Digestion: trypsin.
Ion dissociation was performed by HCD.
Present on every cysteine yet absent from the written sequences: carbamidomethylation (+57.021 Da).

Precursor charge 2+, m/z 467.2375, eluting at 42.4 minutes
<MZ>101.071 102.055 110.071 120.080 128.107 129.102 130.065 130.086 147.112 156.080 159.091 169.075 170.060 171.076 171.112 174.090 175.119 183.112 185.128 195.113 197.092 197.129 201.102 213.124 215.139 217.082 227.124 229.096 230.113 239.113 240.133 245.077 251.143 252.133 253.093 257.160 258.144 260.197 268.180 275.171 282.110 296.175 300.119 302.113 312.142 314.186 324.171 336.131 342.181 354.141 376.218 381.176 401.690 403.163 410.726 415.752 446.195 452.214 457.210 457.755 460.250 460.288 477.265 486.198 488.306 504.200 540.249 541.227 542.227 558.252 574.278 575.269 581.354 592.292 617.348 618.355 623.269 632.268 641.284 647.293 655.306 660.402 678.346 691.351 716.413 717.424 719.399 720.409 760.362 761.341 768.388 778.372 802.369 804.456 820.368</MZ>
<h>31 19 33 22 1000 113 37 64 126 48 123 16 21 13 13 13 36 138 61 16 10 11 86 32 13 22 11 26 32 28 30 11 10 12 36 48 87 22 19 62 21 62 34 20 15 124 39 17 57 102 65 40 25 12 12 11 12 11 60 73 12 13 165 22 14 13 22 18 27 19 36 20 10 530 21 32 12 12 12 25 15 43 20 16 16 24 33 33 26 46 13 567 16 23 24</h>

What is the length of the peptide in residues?
The peptide has 7 residues.

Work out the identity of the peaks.
  147.112 y1 +K
  275.171 y2 +Q
  376.218 y3 +T
  477.265 y4 +T
  592.292 y5 +D
  778.372 y6 +W
  342.181 b2 +(ac)-IW
  457.210 b3 +D
  558.252 b4 +T
  129.102 y1-H2O
  130.086 y1-NH3
  257.160 y2-H2O
  258.144 y2-NH3
  574.278 y5-H2O
  575.269 y5-NH3
  760.362 y6-H2O
  761.341 y6-NH3
  381.176 y6-NH3²⁺
  324.171 b2-H2O
  540.249 b4-H2O
  128.107 a1
  314.186 a2
  217.082 int(DT)
  230.113 int(TQ)
  302.113 int(WD)
  403.163 int(WDT)
  101.071 imm. Q
  159.091 imm. W

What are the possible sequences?
#1 (ac)-IWDTTQK (prob. 99%)

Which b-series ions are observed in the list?
b2, b3 and b4.

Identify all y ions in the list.
y1, y2, y3, y4, y5 and y6.